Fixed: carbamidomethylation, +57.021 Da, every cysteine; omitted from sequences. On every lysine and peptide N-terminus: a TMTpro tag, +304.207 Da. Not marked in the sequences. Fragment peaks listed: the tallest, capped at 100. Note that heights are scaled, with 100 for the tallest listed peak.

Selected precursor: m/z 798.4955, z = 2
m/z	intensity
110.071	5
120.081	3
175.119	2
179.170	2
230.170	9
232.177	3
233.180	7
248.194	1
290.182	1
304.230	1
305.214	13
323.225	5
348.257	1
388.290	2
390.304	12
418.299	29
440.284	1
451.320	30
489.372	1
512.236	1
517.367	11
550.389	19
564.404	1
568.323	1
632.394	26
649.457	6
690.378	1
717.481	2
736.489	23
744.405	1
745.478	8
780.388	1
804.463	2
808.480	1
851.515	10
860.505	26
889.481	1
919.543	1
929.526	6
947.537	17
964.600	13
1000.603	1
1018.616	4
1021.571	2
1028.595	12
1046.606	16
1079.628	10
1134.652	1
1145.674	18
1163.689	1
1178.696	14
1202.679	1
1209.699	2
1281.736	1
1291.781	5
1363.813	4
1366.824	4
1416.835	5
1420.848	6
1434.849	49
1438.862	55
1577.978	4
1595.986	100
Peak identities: y1 +K = 451.320 | y2 +V = 550.389 | y3 +V = 649.457 | y4 +S = 736.489 | y5 +D = 851.515 | y6 +L = 964.600 | y7 +D = 1079.628 | y8 +V = 1178.696 | b1 +I = 418.299 | b2 +V = 517.367 | b3 +D = 632.394 | b4 +L = 745.478 | b5 +D = 860.505 | b6 +S = 947.537 | b7 +V = 1046.606 | b8 +V = 1145.674 | b6-H2O = 929.526 | b7-H2O = 1028.595 | a1 = 390.304 | a2 = 489.372 | a4 = 717.481 | a6 = 919.543 | a7 = 1018.616 | precursor = 1595.986 | cleaved tag = 305.214
First choice: IVDLDSVVK - firm, 99%
Molecular formula: C60[13C]14H128N12[15N]4O21
Mass error: -1.7 ppm
Explained intensity: 69%
Cleavages seen: 8 of 8
Protein match: MICOS complex subunit Mic60 (Immt, Q3KR86)
Protein positions: 287-295
Measured neutral mass: 1594.976 Da
Specificity: one end was not made by the enzyme
Order not fixed by the main ion series: none

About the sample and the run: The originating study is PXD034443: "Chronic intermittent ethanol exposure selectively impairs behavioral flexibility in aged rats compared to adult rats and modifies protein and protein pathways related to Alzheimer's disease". Sample: Rattus norvegicus. Sample conditions: material: hippocampus; time: aged (70 weeks old at start); tmt mix: ethanol gavage and water gavage rats; fraction: 7. Enzymatic digestion was performed using trypsin. Recorded on Q Exactive HF.